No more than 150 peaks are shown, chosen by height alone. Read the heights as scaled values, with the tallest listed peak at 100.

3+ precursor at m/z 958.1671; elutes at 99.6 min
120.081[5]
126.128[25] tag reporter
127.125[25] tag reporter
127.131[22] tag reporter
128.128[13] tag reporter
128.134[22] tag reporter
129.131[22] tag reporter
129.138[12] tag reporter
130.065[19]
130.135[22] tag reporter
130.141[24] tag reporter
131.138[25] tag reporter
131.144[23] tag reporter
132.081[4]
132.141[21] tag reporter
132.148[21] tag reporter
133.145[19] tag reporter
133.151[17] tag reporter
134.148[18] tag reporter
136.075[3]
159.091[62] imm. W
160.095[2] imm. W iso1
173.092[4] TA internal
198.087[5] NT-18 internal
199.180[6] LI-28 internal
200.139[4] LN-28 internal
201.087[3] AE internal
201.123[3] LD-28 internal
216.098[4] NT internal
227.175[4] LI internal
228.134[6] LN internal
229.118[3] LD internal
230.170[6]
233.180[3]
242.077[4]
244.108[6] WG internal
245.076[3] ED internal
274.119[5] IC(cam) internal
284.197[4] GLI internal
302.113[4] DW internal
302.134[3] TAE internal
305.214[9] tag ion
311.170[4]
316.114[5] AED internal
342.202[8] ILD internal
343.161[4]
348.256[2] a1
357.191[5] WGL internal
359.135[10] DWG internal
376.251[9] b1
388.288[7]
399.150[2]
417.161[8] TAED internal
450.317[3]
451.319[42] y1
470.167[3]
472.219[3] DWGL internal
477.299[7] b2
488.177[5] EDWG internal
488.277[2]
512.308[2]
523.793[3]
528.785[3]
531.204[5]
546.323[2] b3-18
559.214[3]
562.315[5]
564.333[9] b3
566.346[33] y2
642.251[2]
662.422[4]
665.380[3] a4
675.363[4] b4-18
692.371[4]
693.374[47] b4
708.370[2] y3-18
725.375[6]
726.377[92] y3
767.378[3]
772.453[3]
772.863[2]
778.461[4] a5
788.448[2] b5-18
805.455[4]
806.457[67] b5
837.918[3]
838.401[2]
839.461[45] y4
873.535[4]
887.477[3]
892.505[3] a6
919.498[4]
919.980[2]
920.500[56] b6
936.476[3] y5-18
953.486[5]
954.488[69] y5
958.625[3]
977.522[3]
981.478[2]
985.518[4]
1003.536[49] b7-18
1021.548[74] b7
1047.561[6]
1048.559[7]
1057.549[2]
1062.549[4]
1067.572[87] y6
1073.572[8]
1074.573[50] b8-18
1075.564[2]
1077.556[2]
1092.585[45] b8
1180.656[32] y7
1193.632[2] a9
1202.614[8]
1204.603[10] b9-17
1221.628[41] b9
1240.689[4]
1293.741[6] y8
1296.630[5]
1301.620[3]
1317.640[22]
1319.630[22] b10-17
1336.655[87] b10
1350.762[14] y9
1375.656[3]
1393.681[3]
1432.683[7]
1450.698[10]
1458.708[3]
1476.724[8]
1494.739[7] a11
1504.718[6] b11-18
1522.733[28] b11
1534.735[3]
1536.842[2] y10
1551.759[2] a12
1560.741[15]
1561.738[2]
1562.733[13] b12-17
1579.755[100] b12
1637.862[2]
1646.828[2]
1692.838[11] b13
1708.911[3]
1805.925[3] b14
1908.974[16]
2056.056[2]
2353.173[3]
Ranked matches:
1. (tmtpro)-ATSELNTAEDWGLILDIC(cam)DK(tmtpro) (confidence 0.99)
Modifications: a TMTpro tag on the N-terminus, carbamidomethylation on C18 and a TMTpro tag on K20 | Elemental formula: C113[13C]14H204N26[15N]4O42S | Calculated mass: 2871.4821 Da | Precursor mass error: -0.9 ppm | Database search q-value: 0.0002 | Protein match: RCG55706 (Stam, A0A0G2K9W6) | Residues: 16-35 | Taxon: Rattus norvegicus | Precursor neutral mass: 2871.479 Da

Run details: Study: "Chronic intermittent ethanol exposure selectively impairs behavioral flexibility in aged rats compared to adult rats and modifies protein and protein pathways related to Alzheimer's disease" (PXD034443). Species sampled: Rattus norvegicus. Conditions of this sample: material: hippocampus; time: young adult (8 weeks old at start); tmt mix: ethanol gavage and water gavage rats; fraction: 21. Protease for the digest: trypsin. These spectra were measured on Q Exactive HF.